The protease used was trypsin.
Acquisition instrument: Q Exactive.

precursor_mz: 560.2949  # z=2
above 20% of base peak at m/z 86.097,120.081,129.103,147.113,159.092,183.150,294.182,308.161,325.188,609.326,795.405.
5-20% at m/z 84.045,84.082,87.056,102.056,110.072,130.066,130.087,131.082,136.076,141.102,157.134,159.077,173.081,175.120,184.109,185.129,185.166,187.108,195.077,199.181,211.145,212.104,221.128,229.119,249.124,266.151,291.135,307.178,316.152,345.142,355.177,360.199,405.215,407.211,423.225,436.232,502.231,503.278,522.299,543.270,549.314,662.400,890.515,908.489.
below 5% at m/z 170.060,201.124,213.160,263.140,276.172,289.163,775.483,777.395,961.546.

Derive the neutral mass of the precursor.
Evaluating 2 × (m/z − 1.00728) gives 1118.575 Da.

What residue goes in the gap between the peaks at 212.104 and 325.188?
With a residue mass of 113.084, leucine or isoleucine (L/I) matches the gap of 113.084.

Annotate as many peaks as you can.
147.113 (y_1+) | 294.182 (y_2+) | 423.225 (y_3+) | 522.299 (y_4+) | 609.326 (y_5+) | 795.405 (y_6+) | 908.489 (y_7+) | 503.278 (y_8++) | 212.104 (b_2+) | 325.188 (b_3+) | 129.103 (y_1-H2O+) | 130.087 (y_1-NH3+) | 276.172 (y_2-H2O+) | 405.215 (y_3-H2O+) | 777.395 (y_6-H2O+) | 195.077 (b_2-NH3+) | 307.178 (b_3-H2O+) | 308.161 (b_3-NH3+) | 87.056 (a_1+) | 184.109 (a_2+) | 183.150 (int(PL-CO)) | 187.108 (int(SV)) | 201.124 (int(VE-CO)) | 211.145 (int(PL)) | 229.119 (int(VE)) | 316.152 (int(SVE)) | 502.231 (int(WSVE)) | 84.045 (Imm-E-H2O) | 84.082 (Imm-K-NH3) | 86.097 (Imm-L/I) | 102.056 (Imm-E) | 120.081 (Imm-F) | 159.092 (Imm-W)

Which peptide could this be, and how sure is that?
NPLWSVEFK
Confidence in the match: near certain, 99%

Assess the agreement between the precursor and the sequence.
The calculated m/z comes out at 560.2953, for an error of -0.7 ppm.

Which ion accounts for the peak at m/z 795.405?
The signal at m/z 795.405 corresponds to y_6+, namely the last 6 residues (WSVEFK), charge 1+.

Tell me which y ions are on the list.
y1, y2, y3, y4, y5, y6, y7 and y8.

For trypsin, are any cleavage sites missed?
Zero missed sites.